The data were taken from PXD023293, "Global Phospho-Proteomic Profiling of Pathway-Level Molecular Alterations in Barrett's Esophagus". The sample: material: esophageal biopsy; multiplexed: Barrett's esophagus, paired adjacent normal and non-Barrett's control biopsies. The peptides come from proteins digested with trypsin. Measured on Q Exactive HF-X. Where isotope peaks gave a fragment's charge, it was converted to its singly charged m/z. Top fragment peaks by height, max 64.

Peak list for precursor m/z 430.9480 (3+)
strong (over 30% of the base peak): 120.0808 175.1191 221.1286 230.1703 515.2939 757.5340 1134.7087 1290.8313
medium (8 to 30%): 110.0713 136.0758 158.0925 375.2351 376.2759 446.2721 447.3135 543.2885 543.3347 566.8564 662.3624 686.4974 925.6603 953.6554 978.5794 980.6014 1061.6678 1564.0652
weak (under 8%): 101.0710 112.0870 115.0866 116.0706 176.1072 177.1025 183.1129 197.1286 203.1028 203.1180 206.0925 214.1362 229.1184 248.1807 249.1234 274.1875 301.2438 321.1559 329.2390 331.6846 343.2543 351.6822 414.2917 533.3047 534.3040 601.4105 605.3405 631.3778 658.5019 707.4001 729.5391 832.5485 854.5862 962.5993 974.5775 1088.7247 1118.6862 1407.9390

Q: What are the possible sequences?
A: (tmt)-VK(tmt)APVYR
Probability: 99%
Also possible: none found

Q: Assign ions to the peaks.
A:
- Imm-R-17, 112.0870
- Imm-Y, 136.0758
- y1-17, 158.0925
- y1, 175.1191
- whole tag, 230.1703
- a1, 301.2438
- y2-17, 321.1559
- b1, 329.2390
- y4, 534.3040
- y5, 605.3405
- a2, 658.5019
- b2, 686.4974
- a3, 729.5391
- b3, 757.5340
- b4, 854.5862
- a5, 925.6603
- b5, 953.6554
- y6, 962.5993
- parent, 1290.8313

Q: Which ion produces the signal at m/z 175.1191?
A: m/z 175.1191 is labelled y1, which refers to the last residue (R), charge 1+.